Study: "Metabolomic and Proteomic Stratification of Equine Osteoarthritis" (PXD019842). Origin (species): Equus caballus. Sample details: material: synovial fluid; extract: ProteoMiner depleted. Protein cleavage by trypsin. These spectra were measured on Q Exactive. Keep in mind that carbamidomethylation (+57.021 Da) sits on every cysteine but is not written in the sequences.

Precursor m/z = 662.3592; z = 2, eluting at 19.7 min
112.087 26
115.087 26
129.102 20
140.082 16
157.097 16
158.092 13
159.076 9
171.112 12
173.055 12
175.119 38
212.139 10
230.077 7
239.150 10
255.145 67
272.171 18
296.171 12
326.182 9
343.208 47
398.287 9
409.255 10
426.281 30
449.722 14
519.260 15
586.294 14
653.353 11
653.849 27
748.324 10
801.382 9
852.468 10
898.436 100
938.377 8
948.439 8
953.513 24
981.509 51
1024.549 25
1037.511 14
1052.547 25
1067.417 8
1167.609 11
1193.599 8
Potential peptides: {"LGVRPSQGGEAPR": 0.99}
PTMs: none
Chemical formula: C55H94N20O18
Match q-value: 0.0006
Source protein: Fibronectin (FN1, Q28377)
Residues: 1117-1129
Taxon: Equus caballus
Neutral mass: 1322.704 Da
Residues whose order the peaks leave open: L1-G2, V3-R4, S6-Q7
Annotated peaks: 112.087: immonium R-NH3, 129.102: int. GV-CO, 157.097: int. GV, 158.092: y1-NH3, 171.112: b2, 175.119: y1, 255.145: y2-NH3, 272.171: y2, 326.182: y3-NH3, 343.208: y3, 398.287: a4, 409.255: b4-NH3, 426.281: b4, 449.722: y9++, 519.260: y10-NH3++, 586.294: y6, 653.353: p-H2O++, 653.849: p-NH3++, 801.382: y8, 852.468: b9, 898.436: y9, 953.513: a10, 981.509: b10, 1024.549: a11, 1037.511: y10-NH3, 1052.547: b11, 1193.599: y12-NH3